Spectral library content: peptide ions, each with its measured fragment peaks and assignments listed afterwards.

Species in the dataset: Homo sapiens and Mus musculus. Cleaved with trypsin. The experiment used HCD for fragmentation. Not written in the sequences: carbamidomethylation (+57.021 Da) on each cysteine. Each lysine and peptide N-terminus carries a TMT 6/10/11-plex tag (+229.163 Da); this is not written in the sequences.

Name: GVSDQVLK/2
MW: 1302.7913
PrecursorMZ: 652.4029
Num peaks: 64
173.149 45
175.156 42
176.159 57
186.153 47
188.159 72
230.170 999 tag ion
259.197 36 a1
273.213 57
287.191 178 b1
301.207 92
317.203 74
345.197 121
358.265 162 a2
376.276 621 y1
377.238 73
386.260 189 b2
391.722 31
414.291 66
445.262 44
473.327 218
474.295 40
476.306 40
480.266 51
489.360 360 y2
501.324 44
508.260 78
545.326 31
573.325 68
576.358 50
588.320 595 b4
588.429 104 y3
600.393 38
618.403 58
643.397 143 parent-H2O²⁺
643.892 171 parent-NH3²⁺
645.379 50
686.402 58
688.389 190
699.463 67 y4-NH3
705.393 63
716.375 254 b5
716.490 219 y4
729.433 62
731.486 35
733.372 71
787.452 105 a6
797.505 59
804.451 53
815.447 360 b6
831.511 52 y5
832.448 50
891.497 59
900.532 32 y6-H2O
918.544 149 y6
928.529 192 b7
946.543 71
1004.578 35
1017.613 32 y7
1074.635 124
1128.652 56
1131.660 47
1145.672 261
1146.670 533
1149.677 372
Probability: 99%

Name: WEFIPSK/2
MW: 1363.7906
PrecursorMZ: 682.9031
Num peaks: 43
110.071 66
116.035 19
120.080 23 imm. F
121.885 22
173.150 31
175.118 96
175.156 32
176.159 35
178.303 53
188.160 33
230.144 43
230.169 647 tag ion
242.149 45
270.143 44
287.192 38
332.790 32
376.274 211 y1
388.251 95 a1
393.193 58
416.249 143 b1
450.199 34
463.308 65 y2
502.804 36
512.761 40
517.295 38 a2
523.744 56
545.291 313 b2
552.250 39
560.359 999 y3
673.446 122 y4
692.358 466 b3
762.342 65
777.445 109 a4
805.441 411 b4
820.508 115 y5
889.466 37
949.544 109 y6
1072.282 38
1088.571 35
1135.611 58
1206.662 71
1207.653 215
1209.658 127
Probability: 99%

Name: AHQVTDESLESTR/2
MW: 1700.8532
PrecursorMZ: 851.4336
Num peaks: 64
110.071 150 imm. H
158.092 82 y1-NH3
173.149 70
175.118 293 y1
186.152 70
188.159 84
217.081 65 internal-TD
230.170 999 tag ion
248.181 80
249.098 66
259.140 87 y2-NH3
266.124 163 internal-HQ
273.212 341 a1
283.666 83
301.207 507 b1
333.199 72
346.172 81 y3-NH3
347.183 65
363.199 286 y3
365.193 61 internal-HQV
376.276 311
410.272 224 a2
438.266 457 b2
441.237 158 b6²⁺
455.293 125
477.324 180
489.360 128
505.760 112 b7²⁺
538.333 122 a3
540.271 174 b8-H2O²⁺
549.276 92 b8²⁺
566.327 417 b3
586.374 87
603.404 82
605.322 67 y5
665.394 181 b4
679.381 108
692.357 226 y6
700.457 668
803.397 88 y7-H2O
819.418 260
821.402 583 y7
833.447 90
842.925 65 parent-NH3²⁺
881.470 185 b6
936.434 98 y8
959.463 79
1010.514 66 b7
1037.478 241 y9
1079.542 65 b8-H2O
1097.544 74 b8
1136.545 278 y10
1161.514 61
1246.578 69
1247.579 102 y11-NH3
1264.608 153 y11
1401.671 140 y12
1472.698 70
1527.716 62
1529.755 65
1543.747 146
1544.743 208
1546.751 171
1547.739 178
Probability: 99%

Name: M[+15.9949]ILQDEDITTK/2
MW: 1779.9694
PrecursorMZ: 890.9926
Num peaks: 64
110.071 153
136.075 60
173.149 53
175.118 64
175.155 46
176.159 69
186.153 44
188.160 62
227.103 72
230.144 51
230.170 999 tag ion
248.181 190
285.212 72
301.208 49
313.207 175
331.711 63
367.232 122
372.282 160
376.276 333 y1
377.206 105 b1
388.238 105
398.300 78
402.257 79
412.277 120
426.292 201 b2-CH4SO
452.285 46
473.329 391
477.325 179 y2
490.288 53 b2
501.325 142
511.384 51
531.295 65
539.378 134 b3-CH4SO
549.316 66
570.342 48
572.394 44
578.370 139 y3
602.371 126
624.330 63
667.436 57 b4-CH4SO
691.458 161 y4
693.357 55
782.461 131 b5-CH4SO
806.483 46 y5
830.955 47
841.985 64
849.990 53
858.991 596 parent-CH4SO²⁺
935.536 55 y6
1026.535 174 b7-CH4SO
1045.568 45
1050.560 83 y7
1139.624 46
1161.569 44 y8-NH3
1178.625 94 y8
1232.603 65
1240.659 61 b9-CH4SO
1247.647 49
1248.677 47
1291.695 90 y9
1558.851 48
1559.852 141
1561.871 58
1562.833 59
Probability: 99%